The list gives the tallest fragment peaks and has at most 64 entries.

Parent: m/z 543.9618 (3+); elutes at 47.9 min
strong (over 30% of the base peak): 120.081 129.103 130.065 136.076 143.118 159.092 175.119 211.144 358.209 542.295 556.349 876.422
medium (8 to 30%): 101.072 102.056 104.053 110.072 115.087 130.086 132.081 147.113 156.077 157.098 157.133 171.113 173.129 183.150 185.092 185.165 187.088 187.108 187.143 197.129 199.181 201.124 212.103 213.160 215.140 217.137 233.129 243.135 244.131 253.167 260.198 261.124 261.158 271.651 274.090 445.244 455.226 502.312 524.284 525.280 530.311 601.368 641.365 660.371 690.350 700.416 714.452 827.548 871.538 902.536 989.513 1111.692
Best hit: DKELFGWIVPSPNK
Probability correct: 99%
Next best: nothing close
Formula: C77H116N18O21
Precursor mass error: +4.5 ppm
Explained intensity: 43%
Bond coverage: 10 of 13
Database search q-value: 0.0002
Neutral mass: 1628.864 Da
Fragment matches: 147.113 -> y1; 261.158 -> y2; 358.209 -> y3; 445.244 -> y4; 542.295 -> y5; 271.651 -> y5^2; 641.365 -> y6; 244.131 -> b2; 187.088 -> b3^2; 690.350 -> b6; 876.422 -> b7; 989.513 -> b8; 129.103 -> y1-18; 130.086 -> y1-17; 524.284 -> y5-18; 102.056 -> Imm-E; 120.081 -> Imm-F; 159.092 -> Imm-W

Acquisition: Digestion enzyme: trypsin. Instrument used: Q Exactive.